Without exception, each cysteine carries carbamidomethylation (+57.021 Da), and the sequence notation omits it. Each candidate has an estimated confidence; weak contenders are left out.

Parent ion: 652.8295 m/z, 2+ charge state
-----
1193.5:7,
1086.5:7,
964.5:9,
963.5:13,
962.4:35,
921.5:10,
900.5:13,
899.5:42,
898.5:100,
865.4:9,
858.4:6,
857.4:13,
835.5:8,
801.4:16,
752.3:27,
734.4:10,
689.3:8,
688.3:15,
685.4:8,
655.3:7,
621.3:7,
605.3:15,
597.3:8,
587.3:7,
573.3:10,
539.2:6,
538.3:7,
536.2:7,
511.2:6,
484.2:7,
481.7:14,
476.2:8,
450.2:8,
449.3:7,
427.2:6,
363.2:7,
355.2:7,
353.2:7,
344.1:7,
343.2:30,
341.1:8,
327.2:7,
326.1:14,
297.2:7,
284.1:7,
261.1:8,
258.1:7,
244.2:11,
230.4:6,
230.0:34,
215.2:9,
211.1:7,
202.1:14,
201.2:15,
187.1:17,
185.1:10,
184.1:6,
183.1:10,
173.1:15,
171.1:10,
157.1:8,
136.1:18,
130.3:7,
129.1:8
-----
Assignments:
  363.2 y3 +TSR
  476.2 y4 +L
  605.3 y5 +E
  752.3 y6 +M[Oxidation]
  865.4 y7 +L
  962.4 y8 +P
  481.7 y8++
  538.3 y9++ +L
  230.0 b2 +ND
  343.2 b3 +L
  157.1 y1-H2O
  244.2 y2-H2O
  734.4 y6-H2O
  326.1 b3-NH3
  536.2 b5-NH3
  801.4 a7
  963.5 y8 M+1
Match: NDLPLM[Oxidation]ELTSR 99%
Share of listed intensity explained: 33% | Cleavages seen: 7 of 10 | Taxon: Trichodesmium erythraeum | Measured neutral mass: 1303.644 Da | Residues whose order the peaks leave open: N1-D2, T9-R11

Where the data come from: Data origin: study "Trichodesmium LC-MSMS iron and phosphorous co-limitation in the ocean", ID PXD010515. This one is from Trichodesmium erythraeum IMS101. Proteolysis: trypsin. MS instrument: Orbitrap Fusion. Fragment tolerance: 0.5 m/z.